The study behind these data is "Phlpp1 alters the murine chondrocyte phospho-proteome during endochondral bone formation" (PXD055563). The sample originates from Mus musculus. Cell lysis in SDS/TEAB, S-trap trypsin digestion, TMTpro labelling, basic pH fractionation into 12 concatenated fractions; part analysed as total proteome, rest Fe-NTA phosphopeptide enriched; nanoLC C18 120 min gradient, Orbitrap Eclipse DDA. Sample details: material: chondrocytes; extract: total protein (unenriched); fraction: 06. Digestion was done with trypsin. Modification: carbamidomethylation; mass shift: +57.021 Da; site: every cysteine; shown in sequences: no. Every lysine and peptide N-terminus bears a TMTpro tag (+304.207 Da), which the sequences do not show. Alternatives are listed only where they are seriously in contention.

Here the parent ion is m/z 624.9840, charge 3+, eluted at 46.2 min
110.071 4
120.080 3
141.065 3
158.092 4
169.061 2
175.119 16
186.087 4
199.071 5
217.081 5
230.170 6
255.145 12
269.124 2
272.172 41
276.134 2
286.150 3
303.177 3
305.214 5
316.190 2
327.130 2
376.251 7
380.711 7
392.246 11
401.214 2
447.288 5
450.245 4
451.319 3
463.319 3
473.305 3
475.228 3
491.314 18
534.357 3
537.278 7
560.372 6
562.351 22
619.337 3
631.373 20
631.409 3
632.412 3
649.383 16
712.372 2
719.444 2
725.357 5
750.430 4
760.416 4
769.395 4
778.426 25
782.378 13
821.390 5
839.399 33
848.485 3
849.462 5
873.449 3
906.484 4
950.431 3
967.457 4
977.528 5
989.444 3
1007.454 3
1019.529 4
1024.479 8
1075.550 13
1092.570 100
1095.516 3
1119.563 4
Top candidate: SVASEAGQGGTSSFQR
Confidence: high, 99%
Mods: only the fixed ones | Formula: C71[13C]7H126N22[15N]2O29 | Precursor error: +0.2 ppm | Matched intensity: 52% | Species: Mus musculus | Observed mass: 1871.930 Da | Order not fixed by the main ion series: T11-S12
Identified fragments:
| m/z | ion |
|---|---|
| 120.080 | immonium F |
| 158.092 | y1-NH3 |
| 175.119 | y1 |
| 186.087 | int(GQ) |
| 199.071 | int(SE-H2O) |
| 217.081 | int(SE) |
| 276.134 | int(FQ) |
| 286.150 | y2-NH3 |
| 303.177 | y2 |
| 305.214 | whole tag |
| 392.246 | b1 |
| 450.245 | y3 |
| 463.319 | a2 |
| 473.305 | b2-H2O |
| 475.228 | y9-H2O(2+) |
| 491.314 | b2 |
| 534.357 | a3 |
| 537.278 | y4 |
| 562.351 | b3 |
| 631.373 | b4-H2O |
| 649.383 | b4 |
| 725.357 | y6 |
| 750.430 | a5 |
| 760.416 | b5-H2O |
| 778.426 | b5 |
| 782.378 | y7 |
| 821.390 | y8-H2O |
| 839.399 | y8 |
| 849.462 | b6 |
| 906.484 | b7 |
| 950.431 | y9-NH3 |
| 967.457 | y9 |
| 1007.454 | y10-NH3 |
| 1024.479 | y10 |
| 1095.516 | y11 |